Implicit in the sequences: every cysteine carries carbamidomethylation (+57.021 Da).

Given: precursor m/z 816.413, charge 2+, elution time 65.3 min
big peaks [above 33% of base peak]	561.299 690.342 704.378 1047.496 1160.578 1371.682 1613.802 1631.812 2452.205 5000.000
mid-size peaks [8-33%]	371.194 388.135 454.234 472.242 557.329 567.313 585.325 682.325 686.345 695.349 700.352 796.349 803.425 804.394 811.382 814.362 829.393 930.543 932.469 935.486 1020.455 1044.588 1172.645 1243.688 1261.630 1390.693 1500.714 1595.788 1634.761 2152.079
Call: LEQTLDELEGSLER - 0.50 or LEQTLDEIEGSLER - 0.50
These differ only by I and L, which have the same mass.
Labelled peaks (best match): 371.194 -> b3, 454.234 -> b4-H2O, 472.242 -> b4, 557.329 -> a5, 561.299 -> y5, 567.313 -> b5-H2O, 585.325 -> b5, 686.345 -> y12-H2O++, 690.342 -> y6, 695.349 -> y12++, 700.352 -> b6, 803.425 -> y7, 811.382 -> b7-H2O, 829.393 -> b7, 932.469 -> y8, 1047.496 -> y9, 1160.578 -> y10, 1261.630 -> y11, 1371.682 -> y12-H2O, 1500.714 -> y13-H2O, 1631.812 -> precursor
Apparently also in the isolation window: EEEAQNLLGQLQMK (2+, m/z 815.91): 388.135 -> b3, 704.378 -> y6, 814.362 -> b7, 930.543 -> y8, 1044.588 -> y9, 1172.645 -> y10, 1243.688 -> y11

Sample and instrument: The sample originates from Adineta vaga. Conditions of this sample: material: whole animal soluble protein extract. Proteins were digested with trypsin. Data acquired on timsTOF Pro.